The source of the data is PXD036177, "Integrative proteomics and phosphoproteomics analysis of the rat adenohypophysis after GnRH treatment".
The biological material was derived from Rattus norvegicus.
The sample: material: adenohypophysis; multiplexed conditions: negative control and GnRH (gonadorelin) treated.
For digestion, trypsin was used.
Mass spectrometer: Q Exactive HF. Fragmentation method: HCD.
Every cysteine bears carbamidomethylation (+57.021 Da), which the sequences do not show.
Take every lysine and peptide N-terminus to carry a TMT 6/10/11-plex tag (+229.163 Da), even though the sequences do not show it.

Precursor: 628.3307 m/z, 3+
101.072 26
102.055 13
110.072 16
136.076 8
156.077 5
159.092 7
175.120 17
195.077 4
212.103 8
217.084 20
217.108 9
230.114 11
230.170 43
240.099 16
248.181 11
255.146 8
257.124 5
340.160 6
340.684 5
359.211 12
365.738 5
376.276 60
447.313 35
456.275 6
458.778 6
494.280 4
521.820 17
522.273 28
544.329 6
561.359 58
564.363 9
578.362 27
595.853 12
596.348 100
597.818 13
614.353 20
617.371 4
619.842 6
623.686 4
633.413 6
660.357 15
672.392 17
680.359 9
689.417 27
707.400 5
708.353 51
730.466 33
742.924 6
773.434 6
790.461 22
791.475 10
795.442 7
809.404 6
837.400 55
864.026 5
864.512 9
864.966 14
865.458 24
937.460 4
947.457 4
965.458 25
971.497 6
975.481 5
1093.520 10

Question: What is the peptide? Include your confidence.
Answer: EYWEQQTQNAK
Match confidence: confident, 99%

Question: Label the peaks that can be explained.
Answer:
* 376.276 = y1
* 561.359 = y3
* 837.400 = b4
* 708.353 = b3
* 230.170 = tag ion
* 447.313 = y2
* 522.273 = b2
* 689.417 = y4
* 101.072 = immonium Q
* 965.458 = b5
* 790.461 = y5
* 672.392 = y4-NH3
* 102.055 = immonium E
* 359.211 = b1
* 230.114 = int QT
* 1093.520 = b6
* 680.359 = a3
* 212.103 = int QT-H2O
* 136.076 = immonium Y
* 159.092 = immonium W
* 809.404 = a4
* 544.329 = y3-NH3
* 773.434 = y5-NH3
* 257.124 = int QQ
* 947.457 = b5-H2O
* 494.280 = a2
* 937.460 = a5

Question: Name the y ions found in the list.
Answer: y1, y2, y3, y4 and y5.

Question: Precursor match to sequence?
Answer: Referenced to the computed m/z of 628.3282, the error is +4.0 ppm.

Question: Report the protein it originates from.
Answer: A2b (RT1-A2b, Q9QYP7), residues 58 to 68.

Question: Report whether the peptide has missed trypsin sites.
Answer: Missed sites: 0.